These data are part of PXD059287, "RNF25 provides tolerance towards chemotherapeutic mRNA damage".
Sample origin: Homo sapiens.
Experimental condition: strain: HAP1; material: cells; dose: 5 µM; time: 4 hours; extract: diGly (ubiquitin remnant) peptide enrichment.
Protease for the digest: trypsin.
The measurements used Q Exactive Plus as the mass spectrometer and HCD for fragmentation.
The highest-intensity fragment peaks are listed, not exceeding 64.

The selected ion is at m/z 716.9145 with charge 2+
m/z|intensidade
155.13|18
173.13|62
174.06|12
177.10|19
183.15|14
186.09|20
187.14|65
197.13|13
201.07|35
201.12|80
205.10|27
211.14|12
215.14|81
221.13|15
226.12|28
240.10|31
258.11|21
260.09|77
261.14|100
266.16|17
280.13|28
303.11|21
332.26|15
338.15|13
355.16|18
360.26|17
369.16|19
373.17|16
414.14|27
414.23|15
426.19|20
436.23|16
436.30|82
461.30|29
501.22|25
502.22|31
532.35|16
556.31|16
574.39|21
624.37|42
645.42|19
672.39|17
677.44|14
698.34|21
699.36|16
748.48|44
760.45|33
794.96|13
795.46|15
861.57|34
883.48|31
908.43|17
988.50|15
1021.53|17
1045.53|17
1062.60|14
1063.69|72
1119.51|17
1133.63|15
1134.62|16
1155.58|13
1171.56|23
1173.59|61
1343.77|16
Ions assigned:
155.13 → y1 +K[Label:13C(6)15N(2)]
436.30 → y4 +PAL
677.44 → y6 +LQ
748.48 → y7 +A
861.57 → y8 +I
373.17 → b4
355.16 → b4-H2O
426.19 → b5-H2O
Best candidate: GDVTAQIALQPALK[Label:13C(6)15N(2)]
Posterior probability: 0.70
Measured neutral mass: 1431.814 Da